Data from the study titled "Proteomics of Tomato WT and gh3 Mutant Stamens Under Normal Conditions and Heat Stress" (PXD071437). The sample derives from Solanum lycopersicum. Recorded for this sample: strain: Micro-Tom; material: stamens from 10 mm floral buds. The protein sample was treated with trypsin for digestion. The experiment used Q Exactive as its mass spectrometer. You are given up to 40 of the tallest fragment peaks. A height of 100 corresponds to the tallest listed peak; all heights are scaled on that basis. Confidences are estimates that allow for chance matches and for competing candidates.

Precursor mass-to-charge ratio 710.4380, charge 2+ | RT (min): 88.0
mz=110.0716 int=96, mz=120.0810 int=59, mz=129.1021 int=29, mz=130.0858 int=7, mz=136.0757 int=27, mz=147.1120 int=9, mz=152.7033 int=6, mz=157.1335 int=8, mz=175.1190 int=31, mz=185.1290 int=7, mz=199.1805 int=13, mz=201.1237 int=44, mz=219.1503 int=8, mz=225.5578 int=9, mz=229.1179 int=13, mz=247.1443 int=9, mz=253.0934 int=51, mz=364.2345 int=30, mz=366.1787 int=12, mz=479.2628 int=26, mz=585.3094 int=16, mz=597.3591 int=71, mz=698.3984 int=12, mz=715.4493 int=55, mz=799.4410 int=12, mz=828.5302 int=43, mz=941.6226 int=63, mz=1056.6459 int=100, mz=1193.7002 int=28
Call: LLHDLIVQSLLR [confident]
Calculated monoisotopic mass: 1418.8609 Da | Error: +0.4 ppm | Bonds covered: 6 of 11 | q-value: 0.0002 | Measured neutral mass: 1418.861 Da
Annotated peaks:
* 175.1190 = y1
* 715.4493 = y6
* 828.5302 = y7
* 941.6226 = y8
* 1056.6459 = y9
* 1193.7002 = y10
* 597.3591 = y10++
* 364.2345 = b3
* 479.2628 = b4
* 199.1805 = a2
* 201.1237 = internal-SL
* 229.1179 = internal-DL
* 253.0934 = internal-HD
* 366.1787 = internal-LHD
* 110.0716 = imm(H)